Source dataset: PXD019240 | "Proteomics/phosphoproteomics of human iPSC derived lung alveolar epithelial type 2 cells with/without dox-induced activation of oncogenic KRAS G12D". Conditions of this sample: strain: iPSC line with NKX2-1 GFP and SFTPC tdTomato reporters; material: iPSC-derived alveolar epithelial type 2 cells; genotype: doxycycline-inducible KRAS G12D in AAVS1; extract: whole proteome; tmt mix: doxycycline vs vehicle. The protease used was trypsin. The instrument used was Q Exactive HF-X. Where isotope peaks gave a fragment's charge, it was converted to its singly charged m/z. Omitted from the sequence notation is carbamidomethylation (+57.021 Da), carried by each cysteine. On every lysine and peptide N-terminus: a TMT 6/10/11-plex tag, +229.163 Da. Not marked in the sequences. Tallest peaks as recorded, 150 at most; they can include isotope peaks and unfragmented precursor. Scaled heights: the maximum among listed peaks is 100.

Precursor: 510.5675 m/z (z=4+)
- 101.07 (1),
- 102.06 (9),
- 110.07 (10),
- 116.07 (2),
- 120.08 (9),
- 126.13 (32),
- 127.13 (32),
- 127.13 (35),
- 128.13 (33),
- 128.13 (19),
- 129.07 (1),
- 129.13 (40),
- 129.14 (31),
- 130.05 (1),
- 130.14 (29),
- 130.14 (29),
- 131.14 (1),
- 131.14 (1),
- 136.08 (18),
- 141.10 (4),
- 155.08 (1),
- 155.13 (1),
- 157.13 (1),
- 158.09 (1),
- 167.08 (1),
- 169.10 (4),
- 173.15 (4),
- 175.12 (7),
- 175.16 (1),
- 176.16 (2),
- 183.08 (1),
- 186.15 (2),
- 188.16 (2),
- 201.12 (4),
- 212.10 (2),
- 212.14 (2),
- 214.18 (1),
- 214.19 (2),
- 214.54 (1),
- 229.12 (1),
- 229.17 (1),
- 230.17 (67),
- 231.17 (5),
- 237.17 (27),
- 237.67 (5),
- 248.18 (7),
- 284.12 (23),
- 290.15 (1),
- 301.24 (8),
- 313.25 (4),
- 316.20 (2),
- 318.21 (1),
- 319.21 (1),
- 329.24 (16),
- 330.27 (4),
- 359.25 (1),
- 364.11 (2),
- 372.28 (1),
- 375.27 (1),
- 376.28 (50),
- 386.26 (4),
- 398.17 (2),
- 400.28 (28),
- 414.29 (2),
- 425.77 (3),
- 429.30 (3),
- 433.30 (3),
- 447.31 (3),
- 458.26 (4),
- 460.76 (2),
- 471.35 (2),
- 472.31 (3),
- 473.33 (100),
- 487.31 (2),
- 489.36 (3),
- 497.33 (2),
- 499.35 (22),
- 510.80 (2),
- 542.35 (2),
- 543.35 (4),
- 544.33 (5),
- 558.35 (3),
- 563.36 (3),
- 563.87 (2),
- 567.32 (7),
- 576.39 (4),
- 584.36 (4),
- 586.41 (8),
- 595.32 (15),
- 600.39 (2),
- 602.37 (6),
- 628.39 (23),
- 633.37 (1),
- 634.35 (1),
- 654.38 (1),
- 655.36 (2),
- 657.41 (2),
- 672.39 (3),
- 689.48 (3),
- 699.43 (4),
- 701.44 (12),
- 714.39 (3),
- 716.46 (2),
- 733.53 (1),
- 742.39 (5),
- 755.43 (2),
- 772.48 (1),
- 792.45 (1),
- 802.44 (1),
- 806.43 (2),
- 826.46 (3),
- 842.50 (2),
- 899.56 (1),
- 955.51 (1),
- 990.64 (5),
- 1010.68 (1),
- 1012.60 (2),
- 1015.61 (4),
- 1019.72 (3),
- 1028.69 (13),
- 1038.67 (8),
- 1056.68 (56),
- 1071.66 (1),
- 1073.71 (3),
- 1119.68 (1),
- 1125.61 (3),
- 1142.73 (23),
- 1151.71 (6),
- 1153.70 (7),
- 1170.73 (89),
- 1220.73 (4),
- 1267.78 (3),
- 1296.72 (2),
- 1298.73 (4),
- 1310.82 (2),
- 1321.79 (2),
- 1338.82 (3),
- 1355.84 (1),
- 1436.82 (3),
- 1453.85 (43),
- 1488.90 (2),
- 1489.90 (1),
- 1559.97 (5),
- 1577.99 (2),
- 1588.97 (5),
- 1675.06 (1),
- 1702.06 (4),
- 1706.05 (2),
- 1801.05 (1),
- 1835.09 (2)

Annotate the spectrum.
- 376.28: y1
- 473.33: y2
- 237.17: y2(2+)
- 586.41: y3
- 701.44: y4
- 772.48: y5
- 329.24: b1
- 400.28: b2
- 499.35: b3
- 628.39: b4
- 699.43: b5
- 1056.68: b6
- 1170.73: b7
- 1267.78: b8
- 1338.82: b9
- 1453.85: b10
- 359.25: y1-NH3
- 1038.67: b6-H2O
- 1153.70: b7-NH3
- 1321.79: b9-NH3
- 1436.82: b10-NH3
- 301.24: a1
- 372.28: a2
- 471.35: a3
- 600.39: a4
- 1028.69: a6
- 1142.73: a7
- 1310.82: a9
- 141.10: int(PA-CO)
- 169.10: int(PA)
- 201.12: int(VE-CO)
- 212.10: int(NP)
- 229.12: int(VE)
- 284.12: int(PAD)
- 398.17: int(NPAD)
- 429.30: int(AK)
- 472.31: int(KN)
- 543.35: int(AKN)
- 558.35: int(EAK)
- 657.41: int(VEAK)
- 672.39: int(EAKN)
- 102.06: Imm-E
- 230.17: intact tag
- 126.13: reporter
- 127.13: reporter
- 127.13: reporter
- 128.13: reporter
- 128.13: reporter
- 129.13: reporter
- 129.14: reporter
- 130.14: reporter
- 130.14: reporter
- 131.14: reporter
- 131.14: reporter
- 231.17: intact tag iso1
- 237.67: y2(2+) iso1

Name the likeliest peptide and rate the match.
VAVEAKNPADLPK
Certainty: 0.99

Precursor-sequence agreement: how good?
m/z (calc) = 510.5672; error = +0.7 ppm.

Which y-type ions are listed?
y1, y2, y3, y4 and y5.